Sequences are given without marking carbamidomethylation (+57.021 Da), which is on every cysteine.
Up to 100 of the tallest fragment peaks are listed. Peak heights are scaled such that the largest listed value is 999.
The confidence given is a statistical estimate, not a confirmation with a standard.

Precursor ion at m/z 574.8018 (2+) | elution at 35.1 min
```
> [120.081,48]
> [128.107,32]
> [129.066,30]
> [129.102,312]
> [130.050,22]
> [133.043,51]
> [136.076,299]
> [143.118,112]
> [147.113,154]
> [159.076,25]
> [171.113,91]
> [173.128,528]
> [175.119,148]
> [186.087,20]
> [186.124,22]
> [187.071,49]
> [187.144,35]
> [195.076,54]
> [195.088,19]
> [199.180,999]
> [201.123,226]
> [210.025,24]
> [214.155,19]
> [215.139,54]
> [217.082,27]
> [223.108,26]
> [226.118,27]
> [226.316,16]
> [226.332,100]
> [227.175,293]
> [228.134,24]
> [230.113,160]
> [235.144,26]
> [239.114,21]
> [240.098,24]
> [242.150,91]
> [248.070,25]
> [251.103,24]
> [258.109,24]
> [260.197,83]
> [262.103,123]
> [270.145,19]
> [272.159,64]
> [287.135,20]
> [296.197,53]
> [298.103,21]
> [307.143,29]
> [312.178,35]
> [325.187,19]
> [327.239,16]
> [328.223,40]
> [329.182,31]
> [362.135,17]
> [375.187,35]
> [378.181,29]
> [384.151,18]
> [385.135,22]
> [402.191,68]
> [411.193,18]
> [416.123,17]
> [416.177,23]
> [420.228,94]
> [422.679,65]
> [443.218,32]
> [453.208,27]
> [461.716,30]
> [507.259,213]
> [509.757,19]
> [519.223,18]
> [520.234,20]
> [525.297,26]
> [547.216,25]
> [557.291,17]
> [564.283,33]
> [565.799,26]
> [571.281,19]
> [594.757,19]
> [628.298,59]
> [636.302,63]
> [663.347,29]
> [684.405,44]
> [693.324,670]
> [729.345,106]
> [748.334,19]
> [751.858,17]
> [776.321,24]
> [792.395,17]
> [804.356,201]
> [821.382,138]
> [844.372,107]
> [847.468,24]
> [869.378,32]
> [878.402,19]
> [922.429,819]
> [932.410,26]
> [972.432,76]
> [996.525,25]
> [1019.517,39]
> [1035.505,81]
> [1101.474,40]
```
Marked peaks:
mz,ion
147.11,y1
260.20,y2
420.23,y3
507.26,y4
636.30,y5
693.32,y6
821.38,y7
411.19,y7^2
922.43,y8
461.72,y8^2
1035.51,y9
227.18,b2
328.22,b3
129.10,y1-H2O
804.36,y7-NH3
402.19,y7-H2O^2
453.21,y8-NH3^2
199.18,a2
565.80,precursor-H2O^2
159.08,internal GE-CO
186.09,internal QG
187.07,internal GE
187.14,internal IT-CO
215.14,internal IT
217.08,internal ES
230.11,internal TQ
248.07,internal SC
287.14,internal TQG
416.18,internal TQGE
133.04,imm C(cam)
Call: LITQGESCLK 99%
Theoretical neutral mass: 1147.5907 Da | Precursor mass error: -1.4 ppm | Bonds covered: 9 of 9 | Protein: Complement C3 (C3, P01026) | Position in protein: 713-722 | Organism: Rattus norvegicus | Stretches of unproven order: none
Probable second peptide in the scan: TVAVYSEQDTGQMHR, charge 3, m/z 574.60; its peaks: y1 175.12, b2 201.12, b3 272.16, y2 312.18, y3 443.22, y4 571.28, y5 628.30, y6 729.35, y7 844.37, y8 972.43, y9 1101.47

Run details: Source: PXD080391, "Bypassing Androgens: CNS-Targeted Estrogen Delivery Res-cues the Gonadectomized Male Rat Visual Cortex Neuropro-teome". Sample species: Rattus norvegicus. The study asks how androgen deprivation by orchiectomy changes the visual cortex proteome of male Brown Norway rats. It also tests whether brain-targeted estradiol delivery from DHED prodrug eye drops reverses these changes. The discovery comparison is intact (naive) versus orchiectomized rats, n=5 each; a second set compares orchiectomized rats given DHED or vehicle eye drops for 21 days. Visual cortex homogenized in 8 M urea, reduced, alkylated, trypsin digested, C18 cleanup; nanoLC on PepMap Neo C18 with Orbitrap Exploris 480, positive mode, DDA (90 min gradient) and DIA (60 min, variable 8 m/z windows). Conditions of this sample: strain: Brown Norway; material: visual cortex. Protein digestion was performed with trypsin. The experiment used Orbitrap Exploris 480 as its mass spectrometer.